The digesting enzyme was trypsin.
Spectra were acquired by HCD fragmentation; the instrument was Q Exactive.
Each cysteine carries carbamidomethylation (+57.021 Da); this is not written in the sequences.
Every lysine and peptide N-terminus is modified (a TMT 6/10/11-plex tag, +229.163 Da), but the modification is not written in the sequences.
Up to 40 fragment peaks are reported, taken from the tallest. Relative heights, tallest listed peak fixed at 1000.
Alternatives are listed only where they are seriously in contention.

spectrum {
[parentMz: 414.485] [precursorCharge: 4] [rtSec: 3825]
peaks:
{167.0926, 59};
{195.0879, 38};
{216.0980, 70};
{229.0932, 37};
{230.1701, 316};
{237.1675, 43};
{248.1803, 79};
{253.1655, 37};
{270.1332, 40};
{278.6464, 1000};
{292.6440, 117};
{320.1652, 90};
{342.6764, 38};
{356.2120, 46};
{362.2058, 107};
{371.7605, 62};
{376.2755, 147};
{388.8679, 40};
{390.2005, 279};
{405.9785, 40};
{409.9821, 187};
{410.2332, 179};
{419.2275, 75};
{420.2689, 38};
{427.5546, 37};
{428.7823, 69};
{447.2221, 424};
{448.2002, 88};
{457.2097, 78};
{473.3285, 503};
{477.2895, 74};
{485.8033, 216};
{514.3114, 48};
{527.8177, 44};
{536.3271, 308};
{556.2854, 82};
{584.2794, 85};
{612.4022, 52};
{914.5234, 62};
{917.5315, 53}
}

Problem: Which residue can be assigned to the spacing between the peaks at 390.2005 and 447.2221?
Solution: The two peaks differ by 57.0216; this matches glycine (G), residue mass 57.0215.

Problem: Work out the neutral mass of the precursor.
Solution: A neutral mass of 1653.911 Da follows from (m/z − 1.00728) × 4.

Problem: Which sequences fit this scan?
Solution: CGHTNNLRPK 0.99

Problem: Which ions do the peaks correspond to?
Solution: {"int. GH-CO": 167.0926, "int. GH": 195.0879, "int. TN": 216.0980, "int. NN": 229.0932, "tag ion": 230.1701, "y2++": 237.1675, "b3++": 292.6440, "a1": 362.2058, "y4++": 371.7605, "y1": 376.2755, "b1": 390.2005, "precursor-H2O++++": 409.9821, "precursor-NH3++++": 410.2332, "a2": 419.2275, "y5-NH3++": 420.2689, "y5++": 428.7823, "b2": 447.2221, "b6++": 457.2097, "y2": 473.3285, "y6-NH3++": 477.2895, "y6++": 485.8033, "y7-NH3++": 527.8177, "y7++": 536.3271, "a3": 556.2854, "b3": 584.2794, "y3-NH3": 612.4022}

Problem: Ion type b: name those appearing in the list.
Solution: b1, b2, b3 and b6.

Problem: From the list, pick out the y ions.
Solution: y1, y2, y4, y5, y6 and y7.

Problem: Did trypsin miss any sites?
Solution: Zero missed sites.